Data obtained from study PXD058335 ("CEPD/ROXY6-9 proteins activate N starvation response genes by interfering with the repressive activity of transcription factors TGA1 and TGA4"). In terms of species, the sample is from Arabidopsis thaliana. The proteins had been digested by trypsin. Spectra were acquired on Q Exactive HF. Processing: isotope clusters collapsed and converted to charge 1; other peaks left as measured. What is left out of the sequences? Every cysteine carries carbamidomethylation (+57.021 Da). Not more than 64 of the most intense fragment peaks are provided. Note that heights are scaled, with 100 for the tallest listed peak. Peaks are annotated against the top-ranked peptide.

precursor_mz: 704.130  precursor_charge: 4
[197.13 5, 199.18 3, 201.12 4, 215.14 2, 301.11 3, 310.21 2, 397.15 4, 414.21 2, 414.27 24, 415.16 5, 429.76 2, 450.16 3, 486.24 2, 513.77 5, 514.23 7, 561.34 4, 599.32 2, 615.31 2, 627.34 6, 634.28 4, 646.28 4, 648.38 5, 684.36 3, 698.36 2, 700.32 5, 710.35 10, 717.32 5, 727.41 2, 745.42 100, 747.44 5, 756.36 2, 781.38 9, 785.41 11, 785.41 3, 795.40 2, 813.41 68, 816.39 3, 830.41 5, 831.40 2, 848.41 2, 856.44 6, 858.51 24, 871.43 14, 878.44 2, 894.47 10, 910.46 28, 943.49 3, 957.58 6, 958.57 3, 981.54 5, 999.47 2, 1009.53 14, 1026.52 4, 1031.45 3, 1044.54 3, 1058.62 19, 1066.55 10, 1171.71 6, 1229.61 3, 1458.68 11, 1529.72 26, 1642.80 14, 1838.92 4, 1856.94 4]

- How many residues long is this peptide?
  Its length is 26 residues.

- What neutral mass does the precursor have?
  The calculation (m/z − 1.00728) × 4 returns 2812.491 Da.

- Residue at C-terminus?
  Lysine (K).

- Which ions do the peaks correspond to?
  y4: 414.27
y5 +F: 561.34
y6 +S: 648.38
y7 +P: 745.42
y8 +L: 858.51
y8^2: 429.76
y9 +V: 957.58
y10 +T: 1058.62
y11 +I: 1171.71
b5: 627.34
b6 +G: 684.36
b7 +E: 813.41
b8 +P: 910.46
b9 +V: 1009.53
b10 +G: 1066.55
b11 +Y: 1229.61
b11^2: 615.31
b13 +ND: 1458.68
b14 +A: 1529.72
b15 +L: 1642.80
b16^2 +I: 878.44
b17 +T: 1856.94
y7-H2O: 727.41
y17-NH3^2: 894.47
b7-H2O: 795.40
b14-H2O^2: 756.36
b17-H2O: 1838.92
b19-NH3^2: 1026.52
a2: 199.18
a7: 785.41
a9: 981.54
int(PV): 197.13
int(TV): 201.12
int(IT): 215.14
int(NDA): 301.11
int(VLP): 310.21
int(GYND): 450.16
int(PSFPG): 486.24
int(PSFPGI): 599.32

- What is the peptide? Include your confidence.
  ILREDGEPVGYNDALITVLPSFPGIK
P(correct): 0.99

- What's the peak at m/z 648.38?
  Identity of m/z 648.38: y6 - the last 6 residues (SFPGIK), charge 1+.